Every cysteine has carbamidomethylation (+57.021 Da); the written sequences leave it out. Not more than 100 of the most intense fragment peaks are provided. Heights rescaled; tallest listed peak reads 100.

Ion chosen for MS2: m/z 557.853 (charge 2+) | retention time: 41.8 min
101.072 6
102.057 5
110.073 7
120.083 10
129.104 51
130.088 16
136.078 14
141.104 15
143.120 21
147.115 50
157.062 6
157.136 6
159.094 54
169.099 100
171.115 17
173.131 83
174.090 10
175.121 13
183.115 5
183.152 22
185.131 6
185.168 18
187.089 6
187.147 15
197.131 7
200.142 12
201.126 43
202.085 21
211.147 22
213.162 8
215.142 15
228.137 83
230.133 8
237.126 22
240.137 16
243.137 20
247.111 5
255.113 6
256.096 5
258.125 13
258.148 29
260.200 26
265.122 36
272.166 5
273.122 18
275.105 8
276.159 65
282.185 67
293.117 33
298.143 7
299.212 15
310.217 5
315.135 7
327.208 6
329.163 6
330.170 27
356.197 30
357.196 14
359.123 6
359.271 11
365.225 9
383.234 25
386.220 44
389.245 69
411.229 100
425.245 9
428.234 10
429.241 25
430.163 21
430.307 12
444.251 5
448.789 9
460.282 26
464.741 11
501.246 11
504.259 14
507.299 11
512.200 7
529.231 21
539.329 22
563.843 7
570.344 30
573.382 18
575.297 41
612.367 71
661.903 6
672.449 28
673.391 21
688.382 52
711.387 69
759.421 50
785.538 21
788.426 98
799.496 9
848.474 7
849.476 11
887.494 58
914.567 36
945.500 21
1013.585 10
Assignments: 102.057: imm. E; 129.104: y1-H2O; 130.088: y1-NH3; 147.115: y1; 173.131: a2; 183.115: b2-H2O; 201.126: b2; 330.170: b3; 425.245: b4-H2O; 448.789: y8-H2O++; 573.382: y5; 672.449: y6; 785.538: y7
Potential peptides: {"SLEIVANLKK": 0.90}
Elemental formula: C50H91N13O15
Share of listed intensity explained: 15%
Bonds covered: 5 of 9
Taxon: Carnobacterium maltaromaticum
Neutral mass: 1113.691 Da
Further peaks fit a co-eluting peptide: GGLVDNEAVLK, charge 2, m/z 557.82; its peaks: 228.137: b3; 260.200: y2; 327.208: b4; 359.271: y3; 430.307: y4; 788.426: y7; 887.494: y8

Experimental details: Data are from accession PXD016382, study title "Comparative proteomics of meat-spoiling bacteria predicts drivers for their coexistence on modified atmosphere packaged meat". Proteins were digested with trypsin. Acquisition: HCD on Q Exactive HF-X.